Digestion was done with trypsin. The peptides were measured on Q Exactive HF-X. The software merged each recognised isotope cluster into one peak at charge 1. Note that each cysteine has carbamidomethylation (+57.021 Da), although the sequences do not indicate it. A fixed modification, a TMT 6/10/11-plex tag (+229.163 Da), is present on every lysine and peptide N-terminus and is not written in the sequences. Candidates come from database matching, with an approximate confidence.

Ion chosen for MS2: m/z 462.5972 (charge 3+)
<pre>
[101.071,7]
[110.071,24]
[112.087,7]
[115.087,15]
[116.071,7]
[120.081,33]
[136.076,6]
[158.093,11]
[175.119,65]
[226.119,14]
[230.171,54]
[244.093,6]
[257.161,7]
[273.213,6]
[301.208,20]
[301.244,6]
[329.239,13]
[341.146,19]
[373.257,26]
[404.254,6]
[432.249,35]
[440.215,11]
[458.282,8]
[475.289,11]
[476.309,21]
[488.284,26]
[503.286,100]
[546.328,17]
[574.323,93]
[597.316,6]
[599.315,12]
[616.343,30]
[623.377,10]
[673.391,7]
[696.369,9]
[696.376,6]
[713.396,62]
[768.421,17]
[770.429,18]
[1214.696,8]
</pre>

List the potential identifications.
AMAAVPQDVVR (confident, 99%)

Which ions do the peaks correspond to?
175.119 (y1) | 373.257 (y3) | 488.284 (y4) | 616.343 (y5) | 713.396 (y6) | 301.208 (b1) | 432.249 (b2) | 503.286 (b3) | 574.323 (b4) | 673.391 (b5) | 158.093 (y1-NH3) | 257.161 (y2-NH3) | 599.315 (y5-NH3) | 696.369 (y6-NH3) | 273.213 (a1) | 404.254 (a2) | 475.289 (a3) | 546.328 (a4) | 226.119 (internal PQ) | 244.093 (internal QD) | 341.146 (internal PQD) | 440.215 (internal VPQD) | 101.071 (imm. Q) | 112.087 (imm. R-NH3) | 230.171 (tag ion)

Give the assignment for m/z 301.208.
That's b1 at m/z 301.208, in other words the first residue (A), charge 1+.

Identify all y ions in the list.
y1, y3, y4, y5 and y6.

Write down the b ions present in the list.
b1, b2, b3, b4 and b5.

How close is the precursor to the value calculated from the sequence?
The error is -0.1 ppm, given a calculated m/z of 462.5973.